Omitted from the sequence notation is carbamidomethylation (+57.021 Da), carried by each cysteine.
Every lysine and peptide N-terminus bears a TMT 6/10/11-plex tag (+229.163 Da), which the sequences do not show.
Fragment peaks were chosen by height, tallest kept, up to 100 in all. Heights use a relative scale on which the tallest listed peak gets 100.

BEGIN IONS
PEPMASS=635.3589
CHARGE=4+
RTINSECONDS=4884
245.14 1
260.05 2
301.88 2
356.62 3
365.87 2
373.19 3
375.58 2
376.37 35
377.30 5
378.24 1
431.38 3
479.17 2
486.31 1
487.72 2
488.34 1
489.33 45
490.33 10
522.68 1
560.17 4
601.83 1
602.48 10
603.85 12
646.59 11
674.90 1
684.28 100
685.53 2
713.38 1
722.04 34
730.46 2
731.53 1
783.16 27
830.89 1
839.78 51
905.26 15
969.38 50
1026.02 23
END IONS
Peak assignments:
- 376.37: y1 +K
- 489.33: y2 +L
- 602.48: y3 +L
- 301.88: y3++
- 730.46: y4 +Q
- 431.38: y5++ +M
- 684.28: b4
- 783.16: b12++
- 839.78: b13++ +L
- 905.26: b14++ +M
- 969.38: b15++ +Q
- 1026.02: b16++ +L
- 377.30: y1 M+1
- 490.33: y2 M+1
Proposed peptide: NLNLNDESQHGLLMQLLK - 0.90
Mods: only the fixed ones
Chemical formula: C105[13C]8H190N28[15N]2O33S
Theoretical neutral mass: 2537.4041 Da
Order not shown by the fragments: N1-L4, N5-L12

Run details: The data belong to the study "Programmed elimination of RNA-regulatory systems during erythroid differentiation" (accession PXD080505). The study's record names Homo sapiens and Mus musculus. Conditions of this sample: material: sorted blood reticulocytes; method: TMT multiplexed, SPS-MS3 with FAIMS; fraction: BPRP fraction 02. The digest was prepared with trypsin. The data were collected using CID fragmentation. Low-resolution MS/MS; allow 0.5 m/z on fragment masses.